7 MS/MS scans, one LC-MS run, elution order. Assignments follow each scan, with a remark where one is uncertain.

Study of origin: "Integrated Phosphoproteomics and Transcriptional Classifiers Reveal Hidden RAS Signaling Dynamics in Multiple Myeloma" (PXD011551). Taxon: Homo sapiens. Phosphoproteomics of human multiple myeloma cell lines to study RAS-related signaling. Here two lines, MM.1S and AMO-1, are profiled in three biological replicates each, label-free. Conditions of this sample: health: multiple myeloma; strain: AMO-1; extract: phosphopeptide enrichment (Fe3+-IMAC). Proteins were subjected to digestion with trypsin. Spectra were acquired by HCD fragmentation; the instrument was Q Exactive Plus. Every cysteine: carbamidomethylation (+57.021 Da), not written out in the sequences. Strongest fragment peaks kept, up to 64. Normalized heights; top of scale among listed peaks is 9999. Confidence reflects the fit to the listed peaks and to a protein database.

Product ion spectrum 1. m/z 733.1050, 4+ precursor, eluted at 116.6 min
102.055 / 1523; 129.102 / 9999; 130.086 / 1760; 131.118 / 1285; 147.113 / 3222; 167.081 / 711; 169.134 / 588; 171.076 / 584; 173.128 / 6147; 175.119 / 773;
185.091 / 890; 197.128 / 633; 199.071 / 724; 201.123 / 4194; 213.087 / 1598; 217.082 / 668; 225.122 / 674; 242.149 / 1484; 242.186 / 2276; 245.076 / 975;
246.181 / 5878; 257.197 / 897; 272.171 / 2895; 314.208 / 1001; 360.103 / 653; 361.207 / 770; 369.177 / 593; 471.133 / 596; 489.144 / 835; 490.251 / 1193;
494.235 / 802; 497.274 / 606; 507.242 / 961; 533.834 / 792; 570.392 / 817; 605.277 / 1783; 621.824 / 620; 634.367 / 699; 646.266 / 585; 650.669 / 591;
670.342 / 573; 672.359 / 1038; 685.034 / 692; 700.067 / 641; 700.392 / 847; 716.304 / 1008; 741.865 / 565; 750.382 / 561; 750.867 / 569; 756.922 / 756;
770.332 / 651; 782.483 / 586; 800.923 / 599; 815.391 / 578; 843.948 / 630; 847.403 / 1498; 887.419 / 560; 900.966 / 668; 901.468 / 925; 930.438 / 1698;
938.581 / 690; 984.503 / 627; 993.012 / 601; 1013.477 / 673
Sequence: SLLKKPDGVKESTESSNTT[Phospho]IEDEDVK
How sure: fair, 80%
Close rivals: SLLKKPDGVKESTESSNT[Phospho]TIEDEDVK, speculative, 10%
Localization is not certain.
Neutral mass: 2928.391 Da
Explained peaks for the first candidate:
102.055 / 1523 (Imm-E); 129.102 / 9999 (y1-H2O); 130.086 / 1760 (y1-NH3); 131.118 / 1285 (unassigned); 147.113 / 3222 (y1); 167.081 / 711 (unassigned); 169.134 / 588 (unassigned); 171.076 / 584 (unassigned); 173.128 / 6147 (a2); 175.119 / 773 (unassigned);
185.091 / 890 (PD-CO internal); 197.128 / 633 (unassigned); 199.071 / 724 (ES-H2O internal); 201.123 / 4194 (b2); 213.087 / 1598 (PD internal); 217.082 / 668 (ES internal); 225.122 / 674 (unassigned); 242.149 / 1484 (unassigned); 242.186 / 2276 (LK internal); 245.076 / 975 (ED internal);
246.181 / 5878 (y2); 257.197 / 897 (KK internal); 272.171 / 2895 (unassigned); 314.208 / 1001 (b3); 360.103 / 653 (DED internal); 361.207 / 770 (y3); 369.177 / 593 (PDGV internal); 471.133 / 596 (unassigned); 489.144 / 835 (EDED internal); 490.251 / 1193 (y4);
494.235 / 802 (unassigned); 497.274 / 606 (PDGVK internal); 507.242 / 961 (unassigned); 533.834 / 792 (b10^2); 570.392 / 817 (b5); 605.277 / 1783 (y5); 621.824 / 620 (unassigned); 634.367 / 699 (unassigned); 646.266 / 585 (unassigned); 650.669 / 591 (unassigned);
670.342 / 573 (unassigned); 672.359 / 1038 (unassigned); 685.034 / 692 (unassigned); 700.067 / 641 (unassigned); 700.392 / 847 (unassigned); 716.304 / 1008 (y6-H2O); 741.865 / 565 (unassigned); 750.382 / 561 (unassigned); 750.867 / 569 (unassigned); 756.922 / 756 (b14^2);
770.332 / 651 (unassigned); 782.483 / 586 (b7); 800.923 / 599 (unassigned); 815.391 / 578 (unassigned); 843.948 / 630 (b16^2); 847.403 / 1498 (y7); 887.419 / 560 (unassigned); 900.966 / 668 (b17^2); 901.468 / 925 (b17^2 iso1); 930.438 / 1698 (y8-H3PO4);
938.581 / 690 (unassigned); 984.503 / 627 (unassigned); 993.012 / 601 (b19-H3PO4^2); 1013.477 / 673 (unassigned)

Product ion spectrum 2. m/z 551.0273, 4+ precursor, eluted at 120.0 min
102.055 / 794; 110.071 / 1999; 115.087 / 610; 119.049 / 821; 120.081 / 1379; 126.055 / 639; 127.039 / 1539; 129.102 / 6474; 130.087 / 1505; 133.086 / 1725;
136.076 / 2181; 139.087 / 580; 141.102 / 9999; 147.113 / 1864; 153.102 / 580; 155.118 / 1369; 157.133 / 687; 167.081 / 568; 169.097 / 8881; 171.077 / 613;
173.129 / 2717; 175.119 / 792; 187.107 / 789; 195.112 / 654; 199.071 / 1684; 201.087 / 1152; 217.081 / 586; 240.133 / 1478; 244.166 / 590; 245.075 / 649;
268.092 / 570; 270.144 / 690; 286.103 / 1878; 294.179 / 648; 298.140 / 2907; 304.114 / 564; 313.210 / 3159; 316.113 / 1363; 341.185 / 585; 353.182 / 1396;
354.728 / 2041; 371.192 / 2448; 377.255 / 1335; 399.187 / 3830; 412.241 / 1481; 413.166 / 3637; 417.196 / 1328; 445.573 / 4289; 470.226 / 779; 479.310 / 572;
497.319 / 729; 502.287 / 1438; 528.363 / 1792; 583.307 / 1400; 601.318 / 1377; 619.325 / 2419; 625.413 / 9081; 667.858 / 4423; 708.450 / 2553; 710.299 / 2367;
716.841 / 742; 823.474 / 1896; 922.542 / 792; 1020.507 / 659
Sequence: ESSIIAPAPAEDVDT[Phospho]PPRKK
How sure: firm, 99%
Close rivals: none in contention
Precursor error: +1.1 ppm
Intensity explained: 52%
Backbone bonds with an ion: 8 of 19
Neutral mass: 2200.080 Da
Order taken from the database: E1-S2, I5-A6, P7-A8, P9-T15, P17-K19
Explained peaks:
102.055 / 794 (a1); 110.071 / 1999 (unassigned); 115.087 / 610 (unassigned); 119.049 / 821 (unassigned); 120.081 / 1379 (unassigned); 126.055 / 639 (unassigned); 127.039 / 1539 (unassigned); 129.102 / 6474 (y1-H2O); 130.087 / 1505 (y1-NH3); 133.086 / 1725 (unassigned);
136.076 / 2181 (unassigned); 139.087 / 580 (unassigned); 141.102 / 9999 (unassigned); 147.113 / 1864 (y1); 153.102 / 580 (unassigned); 155.118 / 1369 (unassigned); 157.133 / 687 (unassigned); 167.081 / 568 (unassigned); 169.097 / 8881 (unassigned); 171.077 / 613 (unassigned);
173.129 / 2717 (unassigned); 175.119 / 792 (unassigned); 187.107 / 789 (unassigned); 195.112 / 654 (unassigned); 199.071 / 1684 (b2-H2O); 201.087 / 1152 (unassigned); 217.081 / 586 (b2); 240.133 / 1478 (APA internal); 244.166 / 590 (unassigned); 245.075 / 649 (unassigned);
268.092 / 570 (unassigned); 270.144 / 690 (unassigned); 286.103 / 1878 (b3-H2O); 294.179 / 648 (unassigned); 298.140 / 2907 (PAE internal); 304.114 / 564 (b3); 313.210 / 3159 (y5^2); 316.113 / 1363 (AED internal); 341.185 / 585 (unassigned); 353.182 / 1396 (unassigned);
354.728 / 2041 (y6-H3PO4^2); 371.192 / 2448 (unassigned); 377.255 / 1335 (unassigned); 399.187 / 3830 (b4-H2O); 412.241 / 1481 (y7-H3PO4^2); 413.166 / 3637 (PAED internal); 417.196 / 1328 (b4); 445.573 / 4289 (unassigned); 470.226 / 779 (unassigned); 479.310 / 572 (PPRK internal);
497.319 / 729 (unassigned); 502.287 / 1438 (unassigned); 528.363 / 1792 (y4); 583.307 / 1400 (b6-H2O); 601.318 / 1377 (b6); 619.325 / 2419 (y11-H3PO4^2); 625.413 / 9081 (y5); 667.858 / 4423 (y12-H3PO4^2); 708.450 / 2553 (y6-H3PO4); 710.299 / 2367 (unassigned);
716.841 / 742 (y12^2); 823.474 / 1896 (y7-H3PO4); 922.542 / 792 (y8-H3PO4); 1020.507 / 659 (unassigned)

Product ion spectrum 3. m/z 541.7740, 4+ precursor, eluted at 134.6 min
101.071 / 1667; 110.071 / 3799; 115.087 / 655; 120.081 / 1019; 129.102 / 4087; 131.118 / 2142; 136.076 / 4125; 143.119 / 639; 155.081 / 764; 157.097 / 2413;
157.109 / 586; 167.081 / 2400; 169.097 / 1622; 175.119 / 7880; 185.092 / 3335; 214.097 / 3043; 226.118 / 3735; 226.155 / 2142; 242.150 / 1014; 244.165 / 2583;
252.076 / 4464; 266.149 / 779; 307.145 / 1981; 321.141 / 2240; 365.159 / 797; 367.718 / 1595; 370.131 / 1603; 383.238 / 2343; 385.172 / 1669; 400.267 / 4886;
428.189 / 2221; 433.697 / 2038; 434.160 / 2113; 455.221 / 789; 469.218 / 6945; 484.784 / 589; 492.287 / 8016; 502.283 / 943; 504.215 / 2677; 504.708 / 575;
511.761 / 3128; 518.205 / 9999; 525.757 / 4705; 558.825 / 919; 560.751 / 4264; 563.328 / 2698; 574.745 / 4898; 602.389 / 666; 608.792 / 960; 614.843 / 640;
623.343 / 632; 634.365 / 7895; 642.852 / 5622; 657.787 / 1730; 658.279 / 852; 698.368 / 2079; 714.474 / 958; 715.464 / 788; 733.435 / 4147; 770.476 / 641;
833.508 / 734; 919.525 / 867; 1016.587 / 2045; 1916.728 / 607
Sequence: RYS[Phospho]DHAGPAIPSVVAYPKR
How sure: firm, 99%
Close rivals: none in contention
Precursor error: +2.0 ppm
Intensity explained: 61%
Backbone bonds with an ion: 10 of 18
Neutral mass: 2163.067 Da
Order taken from the database: R1-H5, A6-G7, P8-A9, S12-V13, P17-K18
Explained peaks:
101.071 / 1667 (unassigned); 110.071 / 3799 (Imm-H); 115.087 / 655 (unassigned); 120.081 / 1019 (unassigned); 129.102 / 4087 (unassigned); 131.118 / 2142 (unassigned); 136.076 / 4125 (Imm-Y); 143.119 / 639 (unassigned); 155.081 / 764 (GP internal); 157.097 / 2413 (PS-CO internal);
157.109 / 586 (y1-H2O); 167.081 / 2400 (PS-H2O internal); 169.097 / 1622 (PA internal); 175.119 / 7880 (y1); 185.092 / 3335 (PS internal); 214.097 / 3043 (unassigned); 226.118 / 3735 (AGP internal); 226.155 / 2142 (PK internal); 242.150 / 1014 (unassigned); 244.165 / 2583 (unassigned);
252.076 / 4464 (unassigned); 266.149 / 779 (unassigned); 307.145 / 1981 (unassigned); 321.141 / 2240 (b5-H3PO4^2); 365.159 / 797 (unassigned); 367.718 / 1595 (unassigned); 370.131 / 1603 (b5^2); 383.238 / 2343 (y3-NH3); 385.172 / 1669 (b7-H3PO4^2); 400.267 / 4886 (y3);
428.189 / 2221 (unassigned); 433.697 / 2038 (b8-H3PO4^2); 434.160 / 2113 (b7^2); 455.221 / 789 (unassigned); 469.218 / 6945 (b9-H3PO4^2); 484.784 / 589 (unassigned); 492.287 / 8016 (unassigned); 502.283 / 943 (unassigned); 504.215 / 2677 (b4-H3PO4); 504.708 / 575 (unassigned);
511.761 / 3128 (unassigned); 518.205 / 9999 (b9^2); 525.757 / 4705 (b10-H3PO4^2); 558.825 / 919 (unassigned); 560.751 / 4264 (unassigned); 563.328 / 2698 (y4); 574.745 / 4898 (b10^2); 602.389 / 666 (unassigned); 608.792 / 960 (unassigned); 614.843 / 640 (unassigned);
623.343 / 632 (unassigned); 634.365 / 7895 (y5); 642.852 / 5622 (unassigned); 657.787 / 1730 (b12-H2O^2); 658.279 / 852 (b12-NH3^2); 698.368 / 2079 (unassigned); 714.474 / 958 (unassigned); 715.464 / 788 (unassigned); 733.435 / 4147 (y6); 770.476 / 641 (unassigned);
833.508 / 734 (unassigned); 919.525 / 867 (y8); 1016.587 / 2045 (y9); 1916.728 / 607 (unassigned)

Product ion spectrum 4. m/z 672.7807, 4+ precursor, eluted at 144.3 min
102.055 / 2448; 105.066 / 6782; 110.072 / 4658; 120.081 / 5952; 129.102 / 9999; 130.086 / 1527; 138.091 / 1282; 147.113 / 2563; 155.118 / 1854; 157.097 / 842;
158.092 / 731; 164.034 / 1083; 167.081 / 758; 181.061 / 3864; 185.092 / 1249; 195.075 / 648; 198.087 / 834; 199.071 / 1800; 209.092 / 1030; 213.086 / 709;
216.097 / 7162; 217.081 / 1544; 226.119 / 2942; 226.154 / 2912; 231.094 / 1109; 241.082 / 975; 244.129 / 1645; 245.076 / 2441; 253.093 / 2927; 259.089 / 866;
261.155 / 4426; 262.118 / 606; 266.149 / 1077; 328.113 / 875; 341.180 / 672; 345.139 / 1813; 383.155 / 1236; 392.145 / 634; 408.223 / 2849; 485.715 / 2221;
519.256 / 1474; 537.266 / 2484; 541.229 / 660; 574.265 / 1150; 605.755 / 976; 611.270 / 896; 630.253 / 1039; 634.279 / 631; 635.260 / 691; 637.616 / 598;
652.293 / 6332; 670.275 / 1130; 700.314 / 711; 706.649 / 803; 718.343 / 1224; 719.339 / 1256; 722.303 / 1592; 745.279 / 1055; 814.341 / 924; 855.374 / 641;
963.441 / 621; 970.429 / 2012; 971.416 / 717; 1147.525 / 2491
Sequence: SQEEPKDTFEHDPSES[Phospho]IDEFNK
How sure: fair, 75%
Close rivals: SQEEPKDTFEHDPS[Phospho]ESIDEFNK, speculative, 15%
Localization is not certain.
Neutral mass: 2687.094 Da
Explained peaks for the first candidate:
102.055 / 2448 (Imm-E); 105.066 / 6782 (unassigned); 110.072 / 4658 (Imm-H); 120.081 / 5952 (Imm-F); 129.102 / 9999 (y1-H2O); 130.086 / 1527 (y1-NH3); 138.091 / 1282 (unassigned); 147.113 / 2563 (y1); 155.118 / 1854 (unassigned); 157.097 / 842 (PS-CO internal);
158.092 / 731 (unassigned); 164.034 / 1083 (unassigned); 167.081 / 758 (PS-H2O internal); 181.061 / 3864 (unassigned); 185.092 / 1249 (PS internal); 195.075 / 648 (unassigned); 198.087 / 834 (b2-H2O); 199.071 / 1800 (b2-NH3); 209.092 / 1030 (unassigned); 213.086 / 709 (DP internal);
216.097 / 7162 (b2); 217.081 / 1544 (DT internal); 226.119 / 2942 (unassigned); 226.154 / 2912 (PK internal); 231.094 / 1109 (unassigned); 241.082 / 975 (unassigned); 244.129 / 1645 (y2-NH3); 245.076 / 2441 (DE internal); 253.093 / 2927 (HD internal); 259.089 / 866 (unassigned);
261.155 / 4426 (y2); 262.118 / 606 (FN internal); 266.149 / 1077 (unassigned); 328.113 / 875 (b3-NH3); 341.180 / 672 (PKD internal); 345.139 / 1813 (b3); 383.155 / 1236 (unassigned); 392.145 / 634 (DEF internal); 408.223 / 2849 (y3); 485.715 / 2221 (unassigned);
519.256 / 1474 (y4-H2O); 537.266 / 2484 (y4); 541.229 / 660 (unassigned); 574.265 / 1150 (y10-H3PO4^2); 605.755 / 976 (unassigned); 611.270 / 896 (unassigned); 630.253 / 1039 (unassigned); 634.279 / 631 (y5-H2O); 635.260 / 691 (y5-NH3); 637.616 / 598 (unassigned);
652.293 / 6332 (y5); 670.275 / 1130 (unassigned); 700.314 / 711 (y12-H3PO4^2); 706.649 / 803 (unassigned); 718.343 / 1224 (PKDTFE internal); 719.339 / 1256 (unassigned); 722.303 / 1592 (b12^2); 745.279 / 1055 (unassigned); 814.341 / 924 (b14^2); 855.374 / 641 (unassigned);
963.441 / 621 (y8-H3PO4); 970.429 / 2012 (unassigned); 971.416 / 717 (unassigned); 1147.525 / 2491 (y10-H3PO4)

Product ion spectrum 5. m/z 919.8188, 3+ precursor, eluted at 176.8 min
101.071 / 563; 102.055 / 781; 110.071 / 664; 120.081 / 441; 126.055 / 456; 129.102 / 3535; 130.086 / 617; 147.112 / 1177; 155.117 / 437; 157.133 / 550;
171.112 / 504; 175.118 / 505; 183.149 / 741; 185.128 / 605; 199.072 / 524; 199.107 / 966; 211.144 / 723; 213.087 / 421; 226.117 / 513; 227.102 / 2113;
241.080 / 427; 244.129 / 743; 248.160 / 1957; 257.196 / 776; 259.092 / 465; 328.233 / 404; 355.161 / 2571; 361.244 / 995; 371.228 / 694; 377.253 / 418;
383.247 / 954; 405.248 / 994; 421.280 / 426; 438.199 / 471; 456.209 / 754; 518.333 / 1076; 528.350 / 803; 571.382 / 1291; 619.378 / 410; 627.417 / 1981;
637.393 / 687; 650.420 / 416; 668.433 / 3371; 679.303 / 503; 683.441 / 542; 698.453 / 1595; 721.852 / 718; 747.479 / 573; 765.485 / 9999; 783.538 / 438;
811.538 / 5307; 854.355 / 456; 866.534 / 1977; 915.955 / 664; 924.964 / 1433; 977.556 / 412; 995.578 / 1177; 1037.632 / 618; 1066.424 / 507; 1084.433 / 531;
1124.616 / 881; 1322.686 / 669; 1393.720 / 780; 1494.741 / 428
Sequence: KKASLVALPEQTAS[Phospho]EEETPPPLLTK
How sure: good, 95%
Close rivals: none in contention
Precursor error: +3.5 ppm
Intensity explained: 84%
Backbone bonds with an ion: 16 of 24
Neutral mass: 2756.435 Da
Order taken from the database: S4-L5, P9-E10, Q11-E15, P21-L22
Explained peaks:
101.071 / 563 (Imm-Q); 102.055 / 781 (Imm-E); 110.071 / 664 (unassigned); 120.081 / 441 (unassigned); 126.055 / 456 (unassigned); 129.102 / 3535 (b2^2); 130.086 / 617 (y1-NH3); 147.112 / 1177 (y1); 155.117 / 437 (unassigned); 157.133 / 550 (AL-CO internal);
171.112 / 504 (VA internal); 175.118 / 505 (unassigned); 183.149 / 741 (LP-CO internal); 185.128 / 605 (AL internal); 199.072 / 524 (unassigned); 199.107 / 966 (TP internal); 211.144 / 723 (LP internal); 213.087 / 421 (unassigned); 226.117 / 513 (unassigned); 227.102 / 2113 (PE internal);
241.080 / 427 (EE-H2O internal); 244.129 / 743 (unassigned); 248.160 / 1957 (y2); 257.196 / 776 (b2); 259.092 / 465 (EE internal); 328.233 / 404 (b3); 355.161 / 2571 (PEQ internal); 361.244 / 995 (y3); 371.228 / 694 (ASLV internal); 377.253 / 418 (unassigned);
383.247 / 954 (y7^2); 405.248 / 994 (PPPL internal); 421.280 / 426 (PPLL internal); 438.199 / 471 (unassigned); 456.209 / 754 (PEQT internal); 518.333 / 1076 (PPPLL internal); 528.350 / 803 (b5); 571.382 / 1291 (y5); 619.378 / 410 (PPPLLT internal); 627.417 / 1981 (b6);
637.393 / 687 (unassigned); 650.420 / 416 (y6-H2O); 668.433 / 3371 (y6); 679.303 / 503 (unassigned); 683.441 / 542 (unassigned); 698.453 / 1595 (b7); 721.852 / 718 (unassigned); 747.479 / 573 (y7-H2O); 765.485 / 9999 (y7); 783.538 / 438 (unassigned);
811.538 / 5307 (b8); 854.355 / 456 (unassigned); 866.534 / 1977 (y8); 915.955 / 664 (unassigned); 924.964 / 1433 (y17-H3PO4^2); 977.556 / 412 (y9-H2O); 995.578 / 1177 (y9); 1037.632 / 618 (b10); 1066.424 / 507 (unassigned); 1084.433 / 531 (unassigned);
1124.616 / 881 (y10); 1322.686 / 669 (y12-H3PO4); 1393.720 / 780 (y13-H3PO4); 1494.741 / 428 (unassigned)

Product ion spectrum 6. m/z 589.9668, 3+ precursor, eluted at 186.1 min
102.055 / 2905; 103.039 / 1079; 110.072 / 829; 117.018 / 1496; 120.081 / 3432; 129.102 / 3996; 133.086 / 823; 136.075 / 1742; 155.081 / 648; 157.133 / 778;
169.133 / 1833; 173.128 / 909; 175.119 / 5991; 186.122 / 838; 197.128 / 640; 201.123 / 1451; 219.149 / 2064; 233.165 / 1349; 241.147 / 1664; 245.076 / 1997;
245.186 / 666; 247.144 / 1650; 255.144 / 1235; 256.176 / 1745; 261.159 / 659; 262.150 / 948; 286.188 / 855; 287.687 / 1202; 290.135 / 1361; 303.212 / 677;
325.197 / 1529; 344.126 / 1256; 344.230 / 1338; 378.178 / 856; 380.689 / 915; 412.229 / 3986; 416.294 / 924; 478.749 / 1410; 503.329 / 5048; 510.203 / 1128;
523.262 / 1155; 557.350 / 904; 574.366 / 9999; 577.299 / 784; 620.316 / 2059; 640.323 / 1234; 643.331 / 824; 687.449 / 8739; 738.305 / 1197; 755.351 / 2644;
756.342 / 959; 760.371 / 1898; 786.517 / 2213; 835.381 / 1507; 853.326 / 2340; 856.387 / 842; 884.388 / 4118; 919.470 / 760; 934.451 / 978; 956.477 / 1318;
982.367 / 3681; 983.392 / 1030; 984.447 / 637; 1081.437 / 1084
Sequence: RVSS[Phospho]PMDEVLASLKR
How sure: tentative, 55%
Close rivals: RVS[Phospho]SPMDEVLASLKR, tentative, 45%
Localization is not certain.
Neutral mass: 1766.879 Da
Explained peaks for the first candidate:
102.055 / 2905 (Imm-E); 103.039 / 1079 (unassigned); 110.072 / 829 (unassigned); 117.018 / 1496 (unassigned); 120.081 / 3432 (b2-NH3^2); 129.102 / 3996 (unassigned); 133.086 / 823 (unassigned); 136.075 / 1742 (unassigned); 155.081 / 648 (unassigned); 157.133 / 778 (unassigned);
169.133 / 1833 (unassigned); 173.128 / 909 (SL-CO internal); 175.119 / 5991 (y1); 186.122 / 838 (unassigned); 197.128 / 640 (unassigned); 201.123 / 1451 (SL internal); 219.149 / 2064 (unassigned); 233.165 / 1349 (unassigned); 241.147 / 1664 (unassigned); 245.076 / 1997 (DE internal);
245.186 / 666 (unassigned); 247.144 / 1650 (unassigned); 255.144 / 1235 (b5-H3PO4^2); 256.176 / 1745 (b2); 261.159 / 659 (unassigned); 262.150 / 948 (unassigned); 286.188 / 855 (y2-NH3); 287.687 / 1202 (y5^2); 290.135 / 1361 (unassigned); 303.212 / 677 (y2);
325.197 / 1529 (b3-H2O); 344.126 / 1256 (PMD internal); 344.230 / 1338 (y6^2); 378.178 / 856 (b7-H3PO4^2); 380.689 / 915 (unassigned); 412.229 / 3986 (b4-H3PO4); 416.294 / 924 (y3); 478.749 / 1410 (unassigned); 503.329 / 5048 (y4); 510.203 / 1128 (b4);
523.262 / 1155 (unassigned); 557.350 / 904 (unassigned); 574.366 / 9999 (y5); 577.299 / 784 (unassigned); 620.316 / 2059 (unassigned); 640.323 / 1234 (b6-H3PO4); 643.331 / 824 (unassigned); 687.449 / 8739 (y6); 738.305 / 1197 (b6); 755.351 / 2644 (b7-H3PO4);
756.342 / 959 (unassigned); 760.371 / 1898 (unassigned); 786.517 / 2213 (y7); 835.381 / 1507 (unassigned); 853.326 / 2340 (b7); 856.387 / 842 (unassigned); 884.388 / 4118 (b8-H3PO4); 919.470 / 760 (unassigned); 934.451 / 978 (unassigned); 956.477 / 1318 (unassigned);
982.367 / 3681 (b8); 983.392 / 1030 (unassigned); 984.447 / 637 (unassigned); 1081.437 / 1084 (b9)

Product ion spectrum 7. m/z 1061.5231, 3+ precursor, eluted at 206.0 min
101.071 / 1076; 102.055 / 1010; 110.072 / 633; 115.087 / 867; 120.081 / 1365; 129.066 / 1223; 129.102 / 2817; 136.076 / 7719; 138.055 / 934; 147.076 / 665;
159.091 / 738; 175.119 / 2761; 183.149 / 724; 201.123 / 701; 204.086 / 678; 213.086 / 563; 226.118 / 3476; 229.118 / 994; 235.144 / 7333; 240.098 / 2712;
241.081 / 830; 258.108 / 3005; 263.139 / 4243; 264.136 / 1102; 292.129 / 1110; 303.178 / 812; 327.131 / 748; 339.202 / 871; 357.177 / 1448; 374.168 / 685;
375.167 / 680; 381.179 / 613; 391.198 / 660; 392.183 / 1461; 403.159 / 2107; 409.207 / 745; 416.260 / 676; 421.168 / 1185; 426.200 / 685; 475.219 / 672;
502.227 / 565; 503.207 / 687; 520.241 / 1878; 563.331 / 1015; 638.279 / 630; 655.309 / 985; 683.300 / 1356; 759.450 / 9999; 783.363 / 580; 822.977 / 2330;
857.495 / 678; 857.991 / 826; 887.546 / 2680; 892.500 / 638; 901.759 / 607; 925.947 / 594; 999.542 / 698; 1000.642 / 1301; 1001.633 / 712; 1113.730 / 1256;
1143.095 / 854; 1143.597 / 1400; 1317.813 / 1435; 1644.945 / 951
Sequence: YVEQYVGTEGASSS[Phospho]PTEGFLLKPVFLQR
How sure: fair, 80%
Close rivals: YVEQYVGTEGAS[Phospho]SSPTEGFLLKPVFLQR, speculative, 5%; YVEQYVGTEGASS[Phospho]SPTEGFLLKPVFLQR, speculative, 5%
Localization is not certain.
Neutral mass: 3181.547 Da
Explained peaks for the first candidate:
101.071 / 1076 (Imm-Q); 102.055 / 1010 (Imm-E); 110.072 / 633 (unassigned); 115.087 / 867 (unassigned); 120.081 / 1365 (Imm-F); 129.066 / 1223 (GA internal); 129.102 / 2817 (unassigned); 136.076 / 7719 (Imm-Y); 138.055 / 934 (unassigned); 147.076 / 665 (unassigned);
159.091 / 738 (unassigned); 175.119 / 2761 (y1); 183.149 / 724 (unassigned); 201.123 / 701 (VE-CO internal); 204.086 / 678 (unassigned); 213.086 / 563 (unassigned); 226.118 / 3476 (unassigned); 229.118 / 994 (VE internal); 235.144 / 7333 (a2); 240.098 / 2712 (EQ-H2O internal);
241.081 / 830 (unassigned); 258.108 / 3005 (EQ internal); 263.139 / 4243 (b2); 264.136 / 1102 (QY-CO internal); 292.129 / 1110 (QY internal); 303.178 / 812 (y2); 327.131 / 748 (unassigned); 339.202 / 871 (unassigned); 357.177 / 1448 (VEQ internal); 374.168 / 685 (b3-H2O);
375.167 / 680 (unassigned); 381.179 / 613 (unassigned); 391.198 / 660 (QYV internal); 392.183 / 1461 (b3); 403.159 / 2107 (EQY-H2O internal); 409.207 / 745 (unassigned); 416.260 / 676 (y3); 421.168 / 1185 (EQY internal); 426.200 / 685 (unassigned); 475.219 / 672 (unassigned);
502.227 / 565 (b4-H2O); 503.207 / 687 (b4-NH3); 520.241 / 1878 (b4); 563.331 / 1015 (y4); 638.279 / 630 (unassigned); 655.309 / 985 (a5); 683.300 / 1356 (b5); 759.450 / 9999 (y6); 783.363 / 580 (unassigned); 822.977 / 2330 (y14^2);
857.495 / 678 (y15-H3PO4^2); 857.991 / 826 (y15-H3PO4^2 iso1); 887.546 / 2680 (y7); 892.500 / 638 (unassigned); 901.759 / 607 (unassigned); 925.947 / 594 (unassigned); 999.542 / 698 (unassigned); 1000.642 / 1301 (unassigned); 1001.633 / 712 (unassigned); 1113.730 / 1256 (unassigned);
1143.095 / 854 (unassigned); 1143.597 / 1400 (unassigned); 1317.813 / 1435 (y11); 1644.945 / 951 (y14)